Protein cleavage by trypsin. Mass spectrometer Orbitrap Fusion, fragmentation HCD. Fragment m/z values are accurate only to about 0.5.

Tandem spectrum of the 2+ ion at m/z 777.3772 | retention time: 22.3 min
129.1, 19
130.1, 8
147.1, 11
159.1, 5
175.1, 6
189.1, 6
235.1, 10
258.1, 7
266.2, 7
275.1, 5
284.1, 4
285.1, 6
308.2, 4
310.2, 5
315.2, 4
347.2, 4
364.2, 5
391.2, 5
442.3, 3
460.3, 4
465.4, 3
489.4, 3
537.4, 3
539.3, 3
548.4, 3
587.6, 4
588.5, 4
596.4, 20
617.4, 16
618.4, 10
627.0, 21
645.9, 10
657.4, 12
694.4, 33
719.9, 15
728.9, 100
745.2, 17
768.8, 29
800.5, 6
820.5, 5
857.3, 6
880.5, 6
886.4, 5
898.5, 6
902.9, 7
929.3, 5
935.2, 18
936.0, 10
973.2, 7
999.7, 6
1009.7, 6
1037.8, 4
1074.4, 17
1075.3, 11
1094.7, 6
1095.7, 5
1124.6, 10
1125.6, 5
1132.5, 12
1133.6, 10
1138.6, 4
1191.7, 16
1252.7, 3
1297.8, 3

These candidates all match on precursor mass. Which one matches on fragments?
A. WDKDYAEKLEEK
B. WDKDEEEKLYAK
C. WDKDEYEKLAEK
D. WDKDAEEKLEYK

Candidate C, WDKDEYEKLAEK. Matched b and y fragment ions: 5 for A, 7 for B, 10 for C and 7 for D.

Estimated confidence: almost certain
Identified fragments:
* 129.1 = y1-H2O
* 147.1 = y1
* 258.1 = y2-H2O
* 284.1 = b2-H2O
* 347.2 = y3
* 442.3 = y4-H2O
* 460.3 = y4
* 627.0 = y10^2
* 657.4 = b5-NH3
* 880.5 = y7
* 1009.7 = y8
* 1094.7 = b8
* 1124.6 = y9
* 1125.6 = y9 M+1
* 1252.7 = y10